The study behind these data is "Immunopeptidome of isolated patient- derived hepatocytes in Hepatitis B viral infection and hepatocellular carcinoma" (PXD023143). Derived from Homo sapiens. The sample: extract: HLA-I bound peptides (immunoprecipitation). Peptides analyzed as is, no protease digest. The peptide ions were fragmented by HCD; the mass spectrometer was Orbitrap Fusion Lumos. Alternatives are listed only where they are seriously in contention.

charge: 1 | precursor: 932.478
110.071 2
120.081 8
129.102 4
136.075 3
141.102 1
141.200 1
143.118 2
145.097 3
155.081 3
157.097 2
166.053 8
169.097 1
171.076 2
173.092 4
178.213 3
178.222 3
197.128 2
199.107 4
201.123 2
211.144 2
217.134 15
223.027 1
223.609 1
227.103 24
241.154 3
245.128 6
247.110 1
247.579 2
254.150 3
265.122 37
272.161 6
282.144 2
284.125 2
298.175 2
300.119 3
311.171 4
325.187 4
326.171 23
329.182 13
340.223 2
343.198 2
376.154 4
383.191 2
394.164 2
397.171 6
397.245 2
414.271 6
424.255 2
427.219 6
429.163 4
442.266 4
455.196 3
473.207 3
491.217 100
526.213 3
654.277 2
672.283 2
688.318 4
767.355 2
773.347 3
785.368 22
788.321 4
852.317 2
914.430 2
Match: TAVGIPEVM[+15.9949] (99%)
Modified residues: oxidation on M9 | Theoretical neutral mass: 931.4685 Da | Share of listed intensity explained: 65% | Cleavages seen: 7 of 8 | Protein's organism: Homo sapiens | Neutral mass: 931.471 Da
Peaks accounted for: 166.053 [y1] | 265.122 [y2] | 394.164 [y3] | 491.217 [y4] | 173.092 [b2] | 272.161 [b3] | 329.182 [b4] | 442.266 [b5] | 201.123 [y2-CH4SO] | 247.110 [y2-H2O] | 376.154 [y3-H2O] | 427.219 [y4-CH4SO] | 473.207 [y4-H2O] | 311.171 [b4-H2O] | 424.255 [b5-H2O] | 145.097 [a2] | 414.271 [a5] | 129.102 [internal VG-CO] | 157.097 [internal VG] | 199.107 [internal PE-CO] | 211.144 [internal IP] | 227.103 [internal PE] | 326.171 [internal PEV]